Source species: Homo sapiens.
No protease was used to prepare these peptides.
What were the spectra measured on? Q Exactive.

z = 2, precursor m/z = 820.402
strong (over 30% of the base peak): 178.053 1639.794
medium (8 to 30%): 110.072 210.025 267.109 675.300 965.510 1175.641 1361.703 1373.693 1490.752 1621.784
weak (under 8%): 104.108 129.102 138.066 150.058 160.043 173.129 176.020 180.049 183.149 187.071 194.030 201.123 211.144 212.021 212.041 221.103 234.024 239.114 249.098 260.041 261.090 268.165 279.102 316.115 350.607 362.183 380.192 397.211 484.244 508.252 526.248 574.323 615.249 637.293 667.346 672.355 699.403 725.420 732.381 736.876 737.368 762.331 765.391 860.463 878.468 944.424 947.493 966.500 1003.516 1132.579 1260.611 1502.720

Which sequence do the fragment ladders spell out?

In neutral form, the 2+ precursor at m/z 820.402 has a mass of 1638.789 Da.

y ladder from the C-terminus, baseline water + proton = 19.018:
y1 150.058: +131.040 = M
y2 279.102: +129.044 = E
y? 675.300: +396.198 = an unresolved gap
y? 762.331: +87.031 = S
y? 1003.516: +241.185 = a gap that may be K + L/I (this step gives no order)
y? 1260.611: +257.095 = a gap that may be C(+57.02) + P, or E + Q (this step gives no order)
y? 1373.693: +113.082 = L/I
y? 1502.720: +129.027 = E
Subtracting the last y ion from MH+: 137.08 = H

From the N-terminus, the b series, with one proton (1.007) as its origin:
b2 267.109: +266.102 = a gap that may be E + H (this step gives no order)
b3 380.192: +113.083 = L/I
b4 508.252: +128.060 = Q
b5 637.293: +129.041 = E
b6 765.391: +128.098 = K
b7 878.468: +113.077 = L/I
b8 965.510: +87.042 = S
b10 1175.641: +210.131 = a gap that may be L/I + P (this step gives no order)
b? 1361.703: +186.062 = a gap that may be W, or A + D, or E + G (this step gives no order)
b? 1490.752: +129.049 = E
Remaining mass between the last b ion and MH+ - H2O: 131.03 = M

Reading, N- to C-terminus: HELQEKLS(210.131 Da)(186.062 Da)EM (unresolved stretches are given as masses). Read L as L or I.

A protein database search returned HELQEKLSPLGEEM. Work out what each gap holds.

PL accounts for the 210.131 gap (calc. 210.137).
GE accounts for the 186.062 gap (calc. 186.064).
Its calculated mass is 1638.792 Da, and the precursor gives 1638.789.

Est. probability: 99%
Assignments: 1639.794 is precursor, 267.109 is b2, 110.072 is imm(H), 1361.703 is b12, 675.300 is y6, 1490.752 is b13, 1373.693 is y12, 1175.641 is b10, 965.510 is b8, 239.114 is a2, 637.293 is b5, 261.090 is y2-H2O, 860.463 is b7-H2O, 1260.611 is y11, 187.071 is internal GE, 362.183 is b3-H2O, 947.493 is b8-H2O, 762.331 is y7, 380.192 is b3, 526.248 is internal PLGEE, 765.391 is b6, 1003.516 is y9, 878.468 is b7, 249.098 is b2-H2O, 508.252 is b4, 737.368 is b13-NH3++, 1502.720 is y13, 183.149 is internal PL-CO, 316.115 is internal GEE, 279.102 is y2, 672.355 is b12-H2O++, 268.165 is internal PLG, 150.058 is y1, 211.144 is internal PL, 736.876 is b13-H2O++, 201.123 is internal LS, 173.129 is internal LS-CO